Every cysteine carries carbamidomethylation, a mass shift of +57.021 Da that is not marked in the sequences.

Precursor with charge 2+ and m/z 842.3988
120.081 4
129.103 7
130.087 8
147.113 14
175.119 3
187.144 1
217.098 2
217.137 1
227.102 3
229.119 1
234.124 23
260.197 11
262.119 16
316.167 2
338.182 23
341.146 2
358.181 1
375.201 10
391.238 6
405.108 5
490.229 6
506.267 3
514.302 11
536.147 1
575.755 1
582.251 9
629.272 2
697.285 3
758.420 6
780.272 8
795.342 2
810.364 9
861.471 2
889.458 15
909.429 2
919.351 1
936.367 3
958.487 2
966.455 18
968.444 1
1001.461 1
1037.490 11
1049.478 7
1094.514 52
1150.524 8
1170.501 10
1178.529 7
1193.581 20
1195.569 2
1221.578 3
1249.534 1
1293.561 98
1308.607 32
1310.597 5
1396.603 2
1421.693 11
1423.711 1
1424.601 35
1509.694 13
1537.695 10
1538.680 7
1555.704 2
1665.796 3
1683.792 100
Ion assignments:
immonium F: 120.081
y_1-H2O: 129.103
y_1-NH3: 130.087
y_1: 147.113
b_2-H2O: 227.102
y_2: 260.197
y_3: 391.238
internal-CED: 405.108
y_4: 506.267
b_4: 514.302
internal-MCED: 536.147
b_6: 758.420
internal-PFMCED: 780.272
y_6: 795.342
a_7: 861.471
b_7: 889.458
b_8: 1049.478
y_9: 1170.501
b_9: 1178.529
b_10: 1293.561
y_10-H2O: 1308.607
a_11: 1396.603
y_11-H2O: 1421.693
b_11: 1424.601
a_12: 1509.694
b_12: 1537.695
precursor: 1683.792
Peptide call: (ac)-TTIRPFMCEDMLK (confidence 99%)
PTMs: acetylation on the N-terminus
Elemental formula: C72H118N18O22S3
Theoretical neutral mass: 1682.7830 Da
Explained intensity: 62%
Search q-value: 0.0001
Source protein: N-alpha-acetyltransferase 20 (LOC113496070, A0A7E5VRR8)
Protein's organism: Trichoplusia ni
Neutral mass: 1682.783 Da

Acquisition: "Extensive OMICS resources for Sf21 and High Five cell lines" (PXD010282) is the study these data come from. The study covers Spodoptera frugiperda and Trichoplusia ni. Sample conditions: strain: High Five; material: cells; extract: tryptic peptides, high pH reversed-phase prefractionated; method: MaxQuant Andromeda peak list, HCD FTMS. The digesting enzyme was trypsin. Processing: isotope clusters collapsed and converted to charge 1; other peaks left as measured.